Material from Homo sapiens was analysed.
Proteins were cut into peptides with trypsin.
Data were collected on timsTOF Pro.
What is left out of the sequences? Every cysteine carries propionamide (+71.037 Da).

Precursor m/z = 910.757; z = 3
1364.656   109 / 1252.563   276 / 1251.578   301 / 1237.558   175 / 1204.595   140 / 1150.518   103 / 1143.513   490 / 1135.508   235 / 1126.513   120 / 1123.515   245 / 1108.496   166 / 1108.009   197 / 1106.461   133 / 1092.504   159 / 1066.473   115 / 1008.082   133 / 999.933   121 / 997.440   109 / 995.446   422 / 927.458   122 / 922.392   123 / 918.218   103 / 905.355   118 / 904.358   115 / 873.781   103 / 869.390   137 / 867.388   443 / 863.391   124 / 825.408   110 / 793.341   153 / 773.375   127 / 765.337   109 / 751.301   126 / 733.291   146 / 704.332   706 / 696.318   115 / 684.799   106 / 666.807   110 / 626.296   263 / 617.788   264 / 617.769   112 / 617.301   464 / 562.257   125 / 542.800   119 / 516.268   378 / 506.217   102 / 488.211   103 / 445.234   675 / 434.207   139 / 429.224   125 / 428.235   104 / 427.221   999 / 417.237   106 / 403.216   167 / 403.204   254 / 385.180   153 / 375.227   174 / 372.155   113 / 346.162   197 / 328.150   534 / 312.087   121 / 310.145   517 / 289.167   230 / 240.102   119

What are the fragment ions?
y(2) +NR 289.167, y(3) +N 403.204, y(5) +DV 617.301, y(6) +S 704.332, y(7) +Y 867.388, y(7)++ 434.207, y(8) +Q 995.446, y(9) +Q 1123.515, y(9)++ 562.257, y(10) +Q 1251.578, y(10)++ 626.296, y(11) +I 1364.656, y(18)++ 1108.009, y(19)++ +A 1143.513, b(3) +[Acetyl]-TTT 346.162, b(4) +V 445.234, b(5) +A 516.268, b(11) 1237.558, y(10)-NH3++ 617.769, b(3)-H2O 328.150, b(4)-H2O 427.221, b(10)-H2O 1106.461, a(4) 417.237, int QQQ 385.180

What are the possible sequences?
[Acetyl]-TTTVATDYDNIEIQQQYSDVNNR (confidence 0.99)

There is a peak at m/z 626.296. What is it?
That's y(10)++ at m/z 626.296, in other words the last 10 residues (QQQYSDVNNR), charge 2+.